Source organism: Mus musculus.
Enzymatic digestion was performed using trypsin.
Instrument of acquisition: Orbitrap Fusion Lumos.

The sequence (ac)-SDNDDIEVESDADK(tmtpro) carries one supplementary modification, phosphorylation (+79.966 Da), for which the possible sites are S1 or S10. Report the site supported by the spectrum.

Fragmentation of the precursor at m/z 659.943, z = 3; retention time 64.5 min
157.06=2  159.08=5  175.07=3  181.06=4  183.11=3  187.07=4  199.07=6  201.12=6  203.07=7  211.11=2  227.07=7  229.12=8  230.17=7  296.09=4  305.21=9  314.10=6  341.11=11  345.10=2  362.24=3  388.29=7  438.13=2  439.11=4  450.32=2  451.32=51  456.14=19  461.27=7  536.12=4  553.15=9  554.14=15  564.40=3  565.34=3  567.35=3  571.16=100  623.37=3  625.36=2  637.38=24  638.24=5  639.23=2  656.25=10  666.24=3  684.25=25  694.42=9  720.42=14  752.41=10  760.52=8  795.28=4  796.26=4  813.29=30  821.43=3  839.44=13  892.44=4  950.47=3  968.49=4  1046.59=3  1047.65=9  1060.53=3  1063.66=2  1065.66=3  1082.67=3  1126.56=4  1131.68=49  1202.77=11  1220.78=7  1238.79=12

S1, not S10, is consistent with y5 at 839.44 and y6 at 968.49. The location is S1: (ac)-S(ph)DNDDIEVESDADK(tmtpro).

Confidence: 99%
Assigned peaks: b5-H3PO4 (571.16), y1 (451.32), b7-H3PO4 (813.29), b6-H3PO4 (684.25), y3 (637.38), b4-H3PO4 (456.14), y5 (839.44), b3-H3PO4 (341.11), y4 (752.41), tag ion (305.21), internal DI (229.12), b2-H3PO4 (227.07), internal SD (203.07), internal DI-CO (201.12), internal DA-CO (159.08), internal DA (187.07), y6 (968.49), y5-H2O (821.43), internal SD-CO (175.07), y6-H2O (950.47), internal DND (345.10)